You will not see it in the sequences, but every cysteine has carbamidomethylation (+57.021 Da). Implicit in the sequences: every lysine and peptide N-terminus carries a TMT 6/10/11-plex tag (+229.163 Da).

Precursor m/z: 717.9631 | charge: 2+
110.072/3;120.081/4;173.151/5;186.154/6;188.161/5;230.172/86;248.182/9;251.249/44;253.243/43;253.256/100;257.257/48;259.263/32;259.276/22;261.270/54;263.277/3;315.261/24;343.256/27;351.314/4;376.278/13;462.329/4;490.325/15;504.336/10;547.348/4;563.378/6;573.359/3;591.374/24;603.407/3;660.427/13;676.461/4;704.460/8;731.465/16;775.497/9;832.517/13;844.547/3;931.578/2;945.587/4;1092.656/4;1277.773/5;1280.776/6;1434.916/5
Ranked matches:
  LFTIAGVQK (almost certain)
PTMs: only the fixed ones
Theoretical neutral mass: 1433.9012 Da
Intensity explained: 42%
Backbone bonds with an ion: 8 of 8
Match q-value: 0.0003
Species: Mytilus galloprovincialis
Neutral mass: 1433.912 Da
Fragment ions:
110.072/3 (unassigned);120.081/4 (immonium F);173.151/5 (unassigned);186.154/6 (unassigned);188.161/5 (unassigned);230.172/86 (cleaved tag);248.182/9 (unassigned);251.249/44 (unassigned);253.243/43 (unassigned);253.256/100 (unassigned);257.257/48 (unassigned);259.263/32 (unassigned);259.276/22 (unassigned);261.270/54 (unassigned);263.277/3 (unassigned);315.261/24 (a1);343.256/27 (b1);351.314/4 (unassigned);376.278/13 (y1);462.329/4 (a2);490.325/15 (b2);504.336/10 (y2);547.348/4 (unassigned);563.378/6 (a3);573.359/3 (b3-H2O);591.374/24 (b3);603.407/3 (y3);660.427/13 (y4);676.461/4 (a4);704.460/8 (b4);731.465/16 (y5);775.497/9 (b5);832.517/13 (b6);844.547/3 (y6);931.578/2 (b7);945.587/4 (unassigned);1092.656/4 (unassigned);1277.773/5 (unassigned);1280.776/6 (unassigned);1434.916/5 (precursor)

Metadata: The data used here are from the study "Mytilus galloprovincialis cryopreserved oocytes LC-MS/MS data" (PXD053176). The sample material stems from Mytilus galloprovincialis. Recorded for this sample: material: oocytes; multiplexed conditions: seawater control, DMSO 1.5 M, ethylene glycol 1.5 M, each cryoprotectant with flash freezing or monitored slow freezing; fraction: 8. Proteins were proteolysed with trypsin. Acquisition was done on LTQ Orbitrap Elite.